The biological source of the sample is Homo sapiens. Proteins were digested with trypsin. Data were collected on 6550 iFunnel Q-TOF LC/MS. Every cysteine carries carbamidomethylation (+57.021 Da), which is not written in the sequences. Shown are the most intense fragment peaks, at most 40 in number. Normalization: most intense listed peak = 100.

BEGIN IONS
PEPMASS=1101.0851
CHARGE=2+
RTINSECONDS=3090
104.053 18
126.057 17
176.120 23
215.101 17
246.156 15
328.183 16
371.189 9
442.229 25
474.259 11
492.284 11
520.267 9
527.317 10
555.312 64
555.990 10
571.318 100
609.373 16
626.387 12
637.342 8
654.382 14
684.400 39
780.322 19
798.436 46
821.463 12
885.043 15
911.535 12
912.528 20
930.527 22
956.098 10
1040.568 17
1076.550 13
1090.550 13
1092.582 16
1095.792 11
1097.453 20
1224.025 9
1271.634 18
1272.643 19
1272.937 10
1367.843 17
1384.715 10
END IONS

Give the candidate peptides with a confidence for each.
DVLNLVYLCEALNLPEVAR - 98%

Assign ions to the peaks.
{"y2": 246.156, "y4": 474.259, "y5": 571.318, "y6": 684.400, "y7": 798.436, "y8": 911.535, "y11": 1271.634, "y12": 1384.715, "b2": 215.101, "b3": 328.183, "b4": 442.229, "b5": 555.312, "b6": 654.382, "b8": 930.527, "b9": 1090.550, "b6-NH3": 637.342, "b8-H2O": 912.528, "b11-H2O": 1272.643, "a5": 527.317, "a6": 626.387, "precursor-NH3++": 1092.582}